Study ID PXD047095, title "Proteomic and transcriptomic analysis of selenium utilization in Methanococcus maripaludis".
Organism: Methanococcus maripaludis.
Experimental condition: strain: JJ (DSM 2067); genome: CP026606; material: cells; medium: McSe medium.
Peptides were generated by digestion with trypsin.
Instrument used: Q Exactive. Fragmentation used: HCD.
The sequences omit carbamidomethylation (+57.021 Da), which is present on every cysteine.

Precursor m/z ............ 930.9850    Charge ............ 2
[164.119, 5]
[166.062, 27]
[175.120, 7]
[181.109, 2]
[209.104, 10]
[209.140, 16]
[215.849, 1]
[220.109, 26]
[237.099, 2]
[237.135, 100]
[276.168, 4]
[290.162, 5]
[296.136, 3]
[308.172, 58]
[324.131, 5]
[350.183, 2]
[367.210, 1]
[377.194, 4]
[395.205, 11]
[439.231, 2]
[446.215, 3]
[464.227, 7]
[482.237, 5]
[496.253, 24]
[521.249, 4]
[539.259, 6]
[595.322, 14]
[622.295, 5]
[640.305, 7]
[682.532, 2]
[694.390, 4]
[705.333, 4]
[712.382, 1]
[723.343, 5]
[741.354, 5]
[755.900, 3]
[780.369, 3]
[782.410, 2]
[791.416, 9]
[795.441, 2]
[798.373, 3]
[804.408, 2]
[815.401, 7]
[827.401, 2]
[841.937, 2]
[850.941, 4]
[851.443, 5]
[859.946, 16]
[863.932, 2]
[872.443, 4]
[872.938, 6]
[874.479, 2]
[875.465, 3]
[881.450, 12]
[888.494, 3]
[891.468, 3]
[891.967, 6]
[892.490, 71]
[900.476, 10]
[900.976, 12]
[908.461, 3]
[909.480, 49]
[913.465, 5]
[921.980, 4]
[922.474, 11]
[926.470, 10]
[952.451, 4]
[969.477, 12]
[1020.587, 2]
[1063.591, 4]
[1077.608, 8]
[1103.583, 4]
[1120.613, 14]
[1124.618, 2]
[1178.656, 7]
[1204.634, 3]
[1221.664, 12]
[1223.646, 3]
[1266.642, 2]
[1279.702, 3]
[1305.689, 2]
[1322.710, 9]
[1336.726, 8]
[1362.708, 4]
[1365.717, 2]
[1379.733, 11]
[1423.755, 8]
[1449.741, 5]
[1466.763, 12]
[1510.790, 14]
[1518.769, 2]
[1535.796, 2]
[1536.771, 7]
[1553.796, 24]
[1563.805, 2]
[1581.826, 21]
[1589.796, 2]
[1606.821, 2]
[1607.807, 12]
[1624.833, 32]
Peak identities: 175.120 (y1), 276.168 (y2), 439.231 (y3), 496.253 (y4), 595.322 (y5), 694.390 (y6), 795.441 (y7), 892.490 (y8), 1063.591 (y9), 1120.613 (y10), 1221.664 (y11), 1322.710 (y12), 1379.733 (y13), 1466.763 (y14), 1553.796 (y15), 1624.833 (y16), 881.450 (y17^2), 237.135 (b2), 308.172 (b3), 395.205 (b4), 482.237 (b5), 539.259 (b6), 640.305 (b7), 741.354 (b8), 798.373 (b9), 969.477 (b10), 1266.642 (b13), 1365.717 (b14), 874.479 (y8-H2O), 875.465 (y8-NH3), 1103.583 (y10-NH3), 1204.634 (y11-NH3), 1305.689 (y12-NH3), 1362.708 (y13-NH3), 1449.741 (y14-NH3), 1535.796 (y15-H2O), 1536.771 (y15-NH3), 1606.821 (y16-H2O), 1607.807 (y16-NH3), 804.408 (y16-NH3^2), 872.443 (y17-H2O^2), 872.938 (y17-NH3^2), 290.162 (b3-H2O), 377.194 (b4-H2O), 464.227 (b5-H2O), 521.249 (b6-H2O), 622.295 (b7-H2O), 723.343 (b8-H2O), 780.369 (b9-H2O), 952.451 (b10-NH3), 209.140 (a2), 367.210 (a4), 921.980 (prec-H2O^2), 922.474 (prec-NH3^2), 181.109 (int. HA-CO), 209.104 (int. HA), 296.136 (int. HAS)
Candidate: VHASSGTTGK[+43.0058]PTVVGYTR
P(correct): 90%
Chemical formula: C79H129N25O27
Theoretical neutral mass: 1859.9490 Da
Backbone bonds with an ion: 17 of 17
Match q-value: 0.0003
Measured neutral mass: 1859.955 Da
Order not fixed by the main ion series: none